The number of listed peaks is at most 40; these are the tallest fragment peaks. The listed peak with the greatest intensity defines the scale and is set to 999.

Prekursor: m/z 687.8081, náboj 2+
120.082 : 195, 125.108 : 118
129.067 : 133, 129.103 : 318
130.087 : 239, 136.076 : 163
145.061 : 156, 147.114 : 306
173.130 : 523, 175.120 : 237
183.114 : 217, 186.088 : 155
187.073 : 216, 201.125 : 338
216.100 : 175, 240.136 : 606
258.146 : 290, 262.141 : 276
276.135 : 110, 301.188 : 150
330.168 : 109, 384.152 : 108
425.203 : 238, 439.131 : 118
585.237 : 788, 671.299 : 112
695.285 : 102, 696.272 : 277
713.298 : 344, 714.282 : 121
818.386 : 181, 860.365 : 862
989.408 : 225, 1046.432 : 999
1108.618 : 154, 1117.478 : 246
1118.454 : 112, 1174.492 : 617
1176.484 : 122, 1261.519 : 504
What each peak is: 147.114 -> y1+ | 262.141 -> y2+ | 425.203 -> y3+ | 585.237 -> y4+ | 713.298 -> y5+ | 860.365 -> y6+ | 989.408 -> y7+ | 1046.432 -> y8+ | 1117.478 -> y9+ | 1174.492 -> y10+ | 1261.519 -> y11+ | 201.125 -> b2+ | 258.146 -> b3+ | 129.103 -> y1-H2O+ | 130.087 -> y1-NH3+ | 695.285 -> y5-H2O+ | 696.272 -> y5-NH3+ | 183.114 -> b2-H2O+ | 240.136 -> b3-H2O+ | 173.130 -> a2+ | 129.067 -> int GA | 145.061 -> int SG | 186.088 -> int GAG | 187.073 -> int GE | 216.100 -> int SGA | 276.135 -> int FQ | 439.131 -> int C[Carbamidomethyl]YD | 120.082 -> immonium F | 136.076 -> immonium Y
Match: LSGAGEFQC[Carbamidomethyl]YDK
Estimated probability: 0.99
Calculated mass: 1373.5922 Da
Matched intensity: 86%
Cleavages seen: 11 of 11
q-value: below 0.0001
Precursor neutral mass: 1373.602 Da

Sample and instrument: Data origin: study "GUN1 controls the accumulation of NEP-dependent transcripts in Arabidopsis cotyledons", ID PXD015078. Biological source: Arabidopsis thaliana. Conditions of this sample: strain: Col-0; genotype: wild type; material: seedlings (cotyledons); treatment: lincomycin; time: 6 days after sowing; extract: soluble protein fraction. enzyme=trypsin. Run on Q Exactive.